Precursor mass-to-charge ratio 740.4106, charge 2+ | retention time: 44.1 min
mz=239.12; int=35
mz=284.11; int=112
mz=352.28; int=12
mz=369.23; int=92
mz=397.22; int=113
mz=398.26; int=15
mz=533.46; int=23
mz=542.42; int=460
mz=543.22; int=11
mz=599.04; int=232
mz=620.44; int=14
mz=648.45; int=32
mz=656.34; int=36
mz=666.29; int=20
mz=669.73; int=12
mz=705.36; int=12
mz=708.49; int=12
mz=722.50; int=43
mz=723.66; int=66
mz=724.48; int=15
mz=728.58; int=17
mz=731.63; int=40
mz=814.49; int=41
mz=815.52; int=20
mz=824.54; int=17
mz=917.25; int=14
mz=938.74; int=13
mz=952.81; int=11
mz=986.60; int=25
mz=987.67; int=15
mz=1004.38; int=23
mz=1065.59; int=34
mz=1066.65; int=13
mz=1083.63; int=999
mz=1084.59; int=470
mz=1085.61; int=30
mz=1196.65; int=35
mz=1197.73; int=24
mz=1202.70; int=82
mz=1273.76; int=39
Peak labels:
mz,ion
1083.63,y11+
1084.59,y11+ M+1
542.42,y11++
599.04,y12++
397.22,b4+
284.11,b3+
369.23,a4+
814.49,y8+
731.63,precursor-H2O++
656.34,y6+
1196.65,y12+
1065.59,y11-H2O+
986.60,y10+
1197.73,y12+ M+1
815.52,y8+ M+1
824.54,b9+
398.26,b4+ M+1
987.67,y10+ M+1
Suggested sequence: IAVIPGDGTGPEVVR [near certain, 99%]
Formula: C65H110N18O21 | Calculated mass: 1478.8093 Da | Mass error: -1.8 ppm | Matched intensity: 84% | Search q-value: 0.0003

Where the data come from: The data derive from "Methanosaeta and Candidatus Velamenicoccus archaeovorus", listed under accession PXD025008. Experimental condition: run type: fraction series; organism: Methanosaeta and Candidatus Velamenicoccus archaeovorus (enrichment culture); material: cells; medium: methanogenic medium with limonene as carbon source; extract: 10 000 S pellet (10kS cells); fraction: gel slice 10. The sample was digested using trypsin. Mass spectrometer: LTQ Orbitrap Velos. Fragmentation method: CID. Fragments were measured at unit resolution, so match them within 0.5 m/z.